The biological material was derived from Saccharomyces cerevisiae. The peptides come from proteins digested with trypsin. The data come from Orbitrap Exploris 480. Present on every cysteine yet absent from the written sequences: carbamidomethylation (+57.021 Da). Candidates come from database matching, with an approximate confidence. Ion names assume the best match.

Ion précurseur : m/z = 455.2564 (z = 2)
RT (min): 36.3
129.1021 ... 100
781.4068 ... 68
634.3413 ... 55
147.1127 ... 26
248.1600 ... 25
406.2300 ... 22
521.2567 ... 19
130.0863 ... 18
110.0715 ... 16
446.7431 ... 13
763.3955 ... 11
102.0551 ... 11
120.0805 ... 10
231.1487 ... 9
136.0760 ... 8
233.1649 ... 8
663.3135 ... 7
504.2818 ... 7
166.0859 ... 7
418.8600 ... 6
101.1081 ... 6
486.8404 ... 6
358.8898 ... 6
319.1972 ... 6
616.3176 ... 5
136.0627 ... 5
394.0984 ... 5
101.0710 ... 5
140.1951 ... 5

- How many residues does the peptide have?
  Length: 8 residues.

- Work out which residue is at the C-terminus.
  Lysine, K.

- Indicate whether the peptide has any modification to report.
  No, none.

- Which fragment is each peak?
  101.1081 a1; 120.0805 imm F; 129.1021 y1-H2O; 130.0863 y1-NH3; 147.1127 y1; 248.1600 y2; 319.1972 y3; 406.2300 y4; 446.7431 parent-NH3(2+); 504.2818 b4; 521.2567 y5; 634.3413 y6; 763.3955 b7; 781.4068 y7

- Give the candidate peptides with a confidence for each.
  * KFIDSATK (confidence 99%)

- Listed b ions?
  b4 and b7.

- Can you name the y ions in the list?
  y1, y2, y3, y4, y5, y6 and y7.

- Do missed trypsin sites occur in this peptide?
  Yes, 1; the enzyme did not cut after K1.

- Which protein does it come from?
  Acyl-coenzyme A oxidase (POX1, P13711), residues 505 to 512.